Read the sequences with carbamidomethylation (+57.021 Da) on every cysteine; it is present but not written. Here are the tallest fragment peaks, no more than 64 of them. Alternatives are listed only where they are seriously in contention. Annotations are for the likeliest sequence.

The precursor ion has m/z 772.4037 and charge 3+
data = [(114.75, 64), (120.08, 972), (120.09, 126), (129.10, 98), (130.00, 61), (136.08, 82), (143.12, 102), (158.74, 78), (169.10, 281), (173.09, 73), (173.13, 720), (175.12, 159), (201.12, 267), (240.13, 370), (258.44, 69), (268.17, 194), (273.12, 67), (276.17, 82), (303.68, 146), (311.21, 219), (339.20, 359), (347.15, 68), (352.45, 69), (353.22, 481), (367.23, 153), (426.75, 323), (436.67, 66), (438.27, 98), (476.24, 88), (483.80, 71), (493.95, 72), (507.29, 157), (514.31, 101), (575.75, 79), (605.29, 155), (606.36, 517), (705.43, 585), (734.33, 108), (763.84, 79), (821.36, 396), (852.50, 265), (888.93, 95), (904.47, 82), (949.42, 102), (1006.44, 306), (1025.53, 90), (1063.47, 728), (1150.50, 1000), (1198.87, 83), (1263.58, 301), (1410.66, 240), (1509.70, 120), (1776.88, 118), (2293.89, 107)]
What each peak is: 175.12 is y(1) +R; 276.17 is y(2) +T; 476.24 is y(4) +EA; 605.29 is y(5) +E; 734.33 is y(6) +E; 821.36 is y(7) +S; 949.42 is y(8) +Q; 1006.44 is y(9) +G; 1063.47 is y(10) +G; 1150.50 is y(11) +S; 575.75 is y(11)²⁺; 1263.58 is y(12) +L; 1410.66 is y(13) +F; 1509.70 is y(14) +V; 1776.88 is y(17) +PAV; 888.93 is y(17)²⁺; 201.12 is b(2) +TV; 173.13 is a(2); 169.10 is int(PA); 173.09 is int(AT); 240.13 is int(PAA); 268.17 is int(VPA); 273.12 is int(GQS); 339.20 is int(VPAA); 367.23 is int(VPAV); 507.29 is int(PAAVPA); 514.31 is int(PAVVF); 120.08 is Imm-F
Top candidate: TVPAAVPAVVFLSGGQSEEEATR (firm)
Mods: none
Elemental formula: C101H163N27O35
Explained intensity: 66%
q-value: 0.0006
Observed mass: 2314.189 Da

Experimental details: Sample details: organism: Brassica napus; material: rapeseed protein isolate; extract: alkaline extraction, acid precipitation, soluble at pH 7.2, ultrafiltration 3 kDa. Enzymatic digestion was performed using trypsin. Acquired on Orbitrap Exploris 480 with HCD.